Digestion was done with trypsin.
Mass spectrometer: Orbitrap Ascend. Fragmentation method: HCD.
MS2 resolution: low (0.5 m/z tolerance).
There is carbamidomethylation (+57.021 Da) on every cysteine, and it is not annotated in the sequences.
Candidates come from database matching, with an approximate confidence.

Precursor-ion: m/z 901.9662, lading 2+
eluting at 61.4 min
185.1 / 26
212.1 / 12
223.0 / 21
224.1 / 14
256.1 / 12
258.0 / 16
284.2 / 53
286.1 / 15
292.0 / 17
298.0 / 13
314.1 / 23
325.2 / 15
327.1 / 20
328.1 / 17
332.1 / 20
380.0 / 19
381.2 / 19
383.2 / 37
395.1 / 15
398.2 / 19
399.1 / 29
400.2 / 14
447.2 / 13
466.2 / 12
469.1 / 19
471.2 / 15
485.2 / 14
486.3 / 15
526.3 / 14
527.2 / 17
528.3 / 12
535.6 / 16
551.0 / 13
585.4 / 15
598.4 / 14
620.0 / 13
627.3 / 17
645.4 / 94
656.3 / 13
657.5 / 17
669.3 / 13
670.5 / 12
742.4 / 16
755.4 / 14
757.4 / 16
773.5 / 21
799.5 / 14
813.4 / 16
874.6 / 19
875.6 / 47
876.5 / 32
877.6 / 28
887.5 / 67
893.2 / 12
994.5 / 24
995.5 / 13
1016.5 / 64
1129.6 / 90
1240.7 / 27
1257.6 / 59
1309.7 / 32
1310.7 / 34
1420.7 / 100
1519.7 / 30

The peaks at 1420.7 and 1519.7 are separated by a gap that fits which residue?
Delta = 99.0; match: valine (V) (residue mass 99.1).

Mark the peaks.
185.1 y1 +R[Label:13C(6)15N(4)]
332.1 y2 +F
645.4 y5 +PSE
773.5 y6 +Q
887.5 y7 +N
1016.5 y8 +E
1129.6 y9 +L
1257.6 y10 +Q
1420.7 y11 +Y
1519.7 y12 +V
284.2 b3 +GLI
383.2 b4 +V
314.1 y2-H2O
627.3 y5-H2O
755.4 y6-H2O
656.3 b6-H2O
657.5 b6-NH3
256.1 a3
893.2 p-H2O^2

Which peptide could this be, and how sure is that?
* GLIVYQLENQPSEFR[Label:13C(6)15N(4)] 0.99

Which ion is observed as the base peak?
m/z 1420.7 is assigned as y11, that is, the last 11 residues (YQLENQPSEFR), charge 1+.

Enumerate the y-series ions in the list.
y1, y2, y5, y6, y7, y8, y9, y10, y11 and y12.

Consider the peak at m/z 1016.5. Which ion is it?
mz=1016.5; ion=y8; description=the last 8 residues (ENQPSEFR), charge 1+

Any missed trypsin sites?
None were missed.